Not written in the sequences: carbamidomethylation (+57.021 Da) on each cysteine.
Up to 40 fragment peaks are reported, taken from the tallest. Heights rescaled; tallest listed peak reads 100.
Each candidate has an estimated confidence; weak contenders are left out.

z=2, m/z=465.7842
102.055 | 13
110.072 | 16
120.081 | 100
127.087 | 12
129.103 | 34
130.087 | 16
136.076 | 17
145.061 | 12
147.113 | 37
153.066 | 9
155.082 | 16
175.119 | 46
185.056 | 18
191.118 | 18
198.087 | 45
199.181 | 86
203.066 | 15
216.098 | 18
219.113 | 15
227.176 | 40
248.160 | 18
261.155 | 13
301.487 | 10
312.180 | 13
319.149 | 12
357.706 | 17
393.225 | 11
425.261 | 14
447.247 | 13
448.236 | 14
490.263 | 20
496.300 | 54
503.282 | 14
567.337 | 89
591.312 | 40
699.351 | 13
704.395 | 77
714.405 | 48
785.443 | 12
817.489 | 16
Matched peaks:
129.103,y1-H2O+
130.087,y1-NH3+
147.113,y1+
199.181,a2+
227.176,b2+
490.263,y5+
591.312,y6+
704.395,y7+
Likeliest peptide: ILLTSGQAK (tentative) or IILTQSQK (tentative)
The fragments do not clearly separate these candidates.
Measured neutral mass: 929.554 Da

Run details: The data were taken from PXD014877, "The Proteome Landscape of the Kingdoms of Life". Proteins were proteolysed with trypsin. Tandem mass spectra were obtained on Q Exactive by means of HCD fragmentation.